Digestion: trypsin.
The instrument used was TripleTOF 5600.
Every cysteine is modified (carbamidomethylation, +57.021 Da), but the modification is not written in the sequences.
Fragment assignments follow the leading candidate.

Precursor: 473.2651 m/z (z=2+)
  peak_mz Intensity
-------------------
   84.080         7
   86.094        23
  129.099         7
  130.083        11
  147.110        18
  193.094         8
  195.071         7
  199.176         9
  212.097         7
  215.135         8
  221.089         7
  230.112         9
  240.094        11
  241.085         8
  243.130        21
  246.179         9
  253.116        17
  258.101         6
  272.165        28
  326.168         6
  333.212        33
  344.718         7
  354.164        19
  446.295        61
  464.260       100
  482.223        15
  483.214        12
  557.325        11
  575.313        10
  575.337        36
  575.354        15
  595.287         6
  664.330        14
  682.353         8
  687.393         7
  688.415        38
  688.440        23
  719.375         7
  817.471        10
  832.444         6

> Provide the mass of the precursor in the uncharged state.
The neutral mass is 944.516 Da, from (m/z − 1.00728) × 2.

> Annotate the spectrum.
464.260 is p-18^2; 446.295 is y_4; 688.415 is y_6; 575.337 is y_5; 333.212 is y_3; 86.094 is immonium L/I; 354.164 is b_3-17; 482.223 is b_4-18; 483.214 is b_4-17; 557.325 is y_5-18; 240.094 is b_2-18; 817.471 is y_7; 246.179 is y_2; 230.112 is a_2; 682.353 is b_6-18; 241.085 is b_2-17; 215.135 is y_4-17^2; 344.718 is y_6^2; 84.080 is immonium K-17

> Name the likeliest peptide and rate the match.
QELELSVK, secure

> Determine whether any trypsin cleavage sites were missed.
Zero.